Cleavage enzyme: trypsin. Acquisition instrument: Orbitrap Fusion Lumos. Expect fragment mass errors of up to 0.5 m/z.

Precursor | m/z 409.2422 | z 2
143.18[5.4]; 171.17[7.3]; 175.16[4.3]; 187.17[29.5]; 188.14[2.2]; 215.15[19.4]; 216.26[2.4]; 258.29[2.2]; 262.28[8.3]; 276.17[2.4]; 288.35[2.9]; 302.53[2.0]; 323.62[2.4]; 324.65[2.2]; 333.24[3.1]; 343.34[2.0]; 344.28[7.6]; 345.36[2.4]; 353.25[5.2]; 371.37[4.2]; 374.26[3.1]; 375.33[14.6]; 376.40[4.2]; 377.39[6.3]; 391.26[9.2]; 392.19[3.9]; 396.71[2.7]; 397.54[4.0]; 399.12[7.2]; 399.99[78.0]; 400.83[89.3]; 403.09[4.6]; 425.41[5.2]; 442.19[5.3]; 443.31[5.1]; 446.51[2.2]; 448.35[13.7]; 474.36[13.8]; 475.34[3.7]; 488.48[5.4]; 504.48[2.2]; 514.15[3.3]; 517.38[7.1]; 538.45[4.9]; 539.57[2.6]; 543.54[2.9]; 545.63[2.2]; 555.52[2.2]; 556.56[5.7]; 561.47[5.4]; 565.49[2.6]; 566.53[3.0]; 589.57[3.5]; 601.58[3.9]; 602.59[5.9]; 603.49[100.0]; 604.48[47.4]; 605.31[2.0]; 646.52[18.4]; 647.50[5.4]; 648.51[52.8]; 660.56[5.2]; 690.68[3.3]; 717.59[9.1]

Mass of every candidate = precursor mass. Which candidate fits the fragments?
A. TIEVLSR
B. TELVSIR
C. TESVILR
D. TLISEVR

Best fit: A

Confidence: 95%
Fragment assignments: y1 (175.16) | y2 (262.28) | y3 (375.33) | y4 (474.36) | y5 (603.49) | b2 (215.15) | b3 (344.28) | b4-H2O (425.41) | b5-H2O (538.45) | a2 (187.17) | precursor-H2O++ (399.99) | y3 isotope (376.40) | y4 isotope (475.34) | y5 isotope (604.48)